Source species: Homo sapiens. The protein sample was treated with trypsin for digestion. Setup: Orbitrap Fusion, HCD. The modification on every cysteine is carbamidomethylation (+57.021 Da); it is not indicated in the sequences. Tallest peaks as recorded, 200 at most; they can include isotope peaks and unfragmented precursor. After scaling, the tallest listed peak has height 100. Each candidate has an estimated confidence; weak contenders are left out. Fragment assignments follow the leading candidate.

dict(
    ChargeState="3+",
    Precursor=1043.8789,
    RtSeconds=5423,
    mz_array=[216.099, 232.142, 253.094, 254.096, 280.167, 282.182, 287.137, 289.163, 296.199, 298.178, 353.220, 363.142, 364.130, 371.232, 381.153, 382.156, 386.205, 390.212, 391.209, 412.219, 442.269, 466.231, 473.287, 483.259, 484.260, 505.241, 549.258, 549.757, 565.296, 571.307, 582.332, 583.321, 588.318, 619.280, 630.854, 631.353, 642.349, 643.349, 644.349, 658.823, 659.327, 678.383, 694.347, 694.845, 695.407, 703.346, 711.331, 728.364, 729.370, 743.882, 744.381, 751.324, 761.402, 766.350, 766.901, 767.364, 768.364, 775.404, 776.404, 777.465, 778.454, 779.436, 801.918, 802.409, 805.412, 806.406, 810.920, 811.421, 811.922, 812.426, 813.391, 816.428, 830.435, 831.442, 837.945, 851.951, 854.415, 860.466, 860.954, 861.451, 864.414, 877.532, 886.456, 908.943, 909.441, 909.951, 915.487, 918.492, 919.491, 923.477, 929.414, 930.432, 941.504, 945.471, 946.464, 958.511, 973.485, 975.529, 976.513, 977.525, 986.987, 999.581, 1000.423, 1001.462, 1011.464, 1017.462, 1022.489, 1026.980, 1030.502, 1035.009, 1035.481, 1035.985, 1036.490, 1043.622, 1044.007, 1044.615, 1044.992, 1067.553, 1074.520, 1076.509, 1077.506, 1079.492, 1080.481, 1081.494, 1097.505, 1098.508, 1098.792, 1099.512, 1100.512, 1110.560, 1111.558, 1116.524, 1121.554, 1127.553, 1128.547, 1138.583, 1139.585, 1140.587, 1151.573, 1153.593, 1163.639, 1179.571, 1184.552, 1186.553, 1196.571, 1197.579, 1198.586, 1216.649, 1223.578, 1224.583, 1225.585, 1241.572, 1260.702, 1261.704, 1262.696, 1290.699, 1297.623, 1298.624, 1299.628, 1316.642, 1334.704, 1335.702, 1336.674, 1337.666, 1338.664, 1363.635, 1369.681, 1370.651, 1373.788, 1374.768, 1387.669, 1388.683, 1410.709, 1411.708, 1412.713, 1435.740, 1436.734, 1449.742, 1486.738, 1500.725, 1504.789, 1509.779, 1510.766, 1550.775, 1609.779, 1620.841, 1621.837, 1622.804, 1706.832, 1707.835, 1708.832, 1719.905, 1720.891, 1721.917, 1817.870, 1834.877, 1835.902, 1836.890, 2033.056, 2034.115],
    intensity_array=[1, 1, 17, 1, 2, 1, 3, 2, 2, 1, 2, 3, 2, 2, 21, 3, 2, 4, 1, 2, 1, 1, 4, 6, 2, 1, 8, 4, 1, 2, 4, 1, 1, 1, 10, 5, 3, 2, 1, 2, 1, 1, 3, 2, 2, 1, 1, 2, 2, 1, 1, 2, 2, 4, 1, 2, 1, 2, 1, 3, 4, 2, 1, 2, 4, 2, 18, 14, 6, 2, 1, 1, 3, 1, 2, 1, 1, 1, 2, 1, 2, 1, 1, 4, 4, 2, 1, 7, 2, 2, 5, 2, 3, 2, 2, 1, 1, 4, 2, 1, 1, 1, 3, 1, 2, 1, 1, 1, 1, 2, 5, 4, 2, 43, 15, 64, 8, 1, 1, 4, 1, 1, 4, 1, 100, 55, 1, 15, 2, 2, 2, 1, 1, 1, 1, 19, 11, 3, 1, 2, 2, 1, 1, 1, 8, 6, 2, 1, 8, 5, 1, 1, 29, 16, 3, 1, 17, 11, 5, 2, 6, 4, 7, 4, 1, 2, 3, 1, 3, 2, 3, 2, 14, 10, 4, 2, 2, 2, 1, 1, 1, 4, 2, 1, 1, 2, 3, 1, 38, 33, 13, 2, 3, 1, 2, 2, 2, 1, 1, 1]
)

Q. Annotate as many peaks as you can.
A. 216.099 (int(TN)); 280.167 (int(PVT-H2O)); 287.137 (int(TNA)); 298.178 (int(PVT)); 353.220 (b3-H2O); 371.232 (b3); 386.205 (int(VTNA)); 390.212 (y3); 412.219 (int(PVTN)); 442.269 (b4); 483.259 (int(PVTNA)); 484.260 (int(PVTNA) M+1); 505.241 (y4); 549.258 (y9++); 549.757 (y9++ M+1); 571.307 (b5); 619.280 (y5); 642.349 (b6); 643.349 (b6 M+1); 644.349 (b6 M+2); 766.350 (y6); 775.404 (b14++); 801.918 (b15-H2O++); 802.409 (b15-NH3++); 805.412 (b7); 810.920 (b15++); 811.421 (b15++ M+1); 811.922 (b15++ M+2); 812.426 (b15++ M+3); 851.951 (b16-NH3++); 860.466 (b16++); 918.492 (b8); 919.491 (b8 M+1); 929.414 (y7); 975.529 (b9); 1079.492 (y9-H2O); 1080.481 (y9-NH3); 1081.494 (y9-NH3 M+1); 1097.505 (y9); 1098.508 (y9 M+1); 1099.512 (y9 M+2); 1100.512 (y9 M+3); 1121.554 (b10-NH3); 1138.583 (b10); 1139.585 (b10 M+1); 1140.587 (b10 M+2); 1196.571 (y10); 1197.579 (y10 M+1); 1198.586 (y10 M+2); 1297.623 (y11); 1298.624 (y11 M+1); 1299.628 (y11 M+2); 1334.704 (b12); 1335.702 (b12 M+1); 1410.709 (y12); 1411.708 (y12 M+1); 1412.713 (y12 M+2); 1435.740 (b13); 1436.734 (b13 M+1); 1509.779 (y13); 1620.841 (b15); 1621.837 (b15 M+1); 1719.905 (b16)

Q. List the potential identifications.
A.
1. KEIAEAYLGYPVTNAVITVPAYFNDSQR (99%)

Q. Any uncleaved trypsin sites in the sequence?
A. Yes, 1; the enzyme did not cut after K1.

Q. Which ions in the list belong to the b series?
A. b3, b4, b5, b6, b7, b8, b9, b10, b12, b13, b14, b15 and b16.

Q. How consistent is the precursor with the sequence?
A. Referenced to the computed m/z of 1043.8679, the error is +10.5 ppm.